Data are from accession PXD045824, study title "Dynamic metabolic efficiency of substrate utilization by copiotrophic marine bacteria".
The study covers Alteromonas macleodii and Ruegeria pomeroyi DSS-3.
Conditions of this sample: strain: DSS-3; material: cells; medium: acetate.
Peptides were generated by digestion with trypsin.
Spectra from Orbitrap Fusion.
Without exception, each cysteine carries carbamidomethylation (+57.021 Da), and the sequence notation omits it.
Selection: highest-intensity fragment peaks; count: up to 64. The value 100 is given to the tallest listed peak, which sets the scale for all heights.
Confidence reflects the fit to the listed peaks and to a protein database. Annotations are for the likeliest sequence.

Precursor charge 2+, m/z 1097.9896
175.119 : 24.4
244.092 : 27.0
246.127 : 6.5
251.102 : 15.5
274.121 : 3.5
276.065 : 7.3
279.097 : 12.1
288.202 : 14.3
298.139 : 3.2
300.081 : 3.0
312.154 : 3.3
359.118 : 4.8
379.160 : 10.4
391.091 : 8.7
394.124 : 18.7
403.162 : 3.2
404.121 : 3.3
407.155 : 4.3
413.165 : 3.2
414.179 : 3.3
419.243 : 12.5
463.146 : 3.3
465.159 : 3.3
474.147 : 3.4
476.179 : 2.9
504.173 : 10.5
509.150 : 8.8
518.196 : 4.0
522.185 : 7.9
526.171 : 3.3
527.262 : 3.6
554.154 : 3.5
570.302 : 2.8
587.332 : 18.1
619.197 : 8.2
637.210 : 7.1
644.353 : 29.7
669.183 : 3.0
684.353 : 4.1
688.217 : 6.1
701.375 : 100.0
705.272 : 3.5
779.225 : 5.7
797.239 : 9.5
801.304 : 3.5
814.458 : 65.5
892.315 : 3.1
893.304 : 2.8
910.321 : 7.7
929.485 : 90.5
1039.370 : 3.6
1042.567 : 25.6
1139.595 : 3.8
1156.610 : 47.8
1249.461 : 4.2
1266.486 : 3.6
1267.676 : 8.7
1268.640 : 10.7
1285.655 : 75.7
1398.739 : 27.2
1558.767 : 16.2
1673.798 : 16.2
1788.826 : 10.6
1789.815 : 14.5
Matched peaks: 175.119 y1 | 244.092 b3 | 246.127 internal CI-28 | 251.102 internal DY-28 | 274.121 internal CI | 276.065 internal DC | 279.097 internal DY | 288.202 y2 | 379.160 a4 | 391.091 internal DDC | 394.124 internal DYD | 403.162 internal CIE | 407.155 b4 | 419.243 y3 | 465.159 internal ADYD | 504.173 b5-18 | 509.150 internal DYDD | 522.185 b5 | 554.154 internal YDDC | 570.302 y5-17 | 587.332 y5 | 619.197 b6-18 | 637.210 b6 | 644.353 y6 | 684.353 y7-17 | 701.375 y7 | 779.225 b7-18 | 797.239 b7 | 814.458 y8 | 892.315 b8-18 | 910.321 b8 | 929.485 y9 | 1039.370 b9 | 1042.567 y10 | 1139.595 y11-17 | 1156.610 y11 | 1249.461 b11-17 | 1266.486 b11 | 1285.655 y12 | 1398.739 y13 | 1558.767 y14 | 1673.798 y15 | 1788.826 y16 | 1789.815 y16+i
Matches:
1. GADYDDCIENIDIGGPAMIR - very high
Chemical formula: C91H143N25O34S2 | Calculated monoisotopic mass: 2193.9671 Da | Mass error: -1.1 ppm | Bond coverage: 16 of 19 | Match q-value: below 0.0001 | Protein: Bifunctional purine biosynthesis protein PurH (purH, Q5LN38) | Protein's organism: Ruegeria pomeroyi | Order not fixed by the main ion series: G1-D3, P16-A17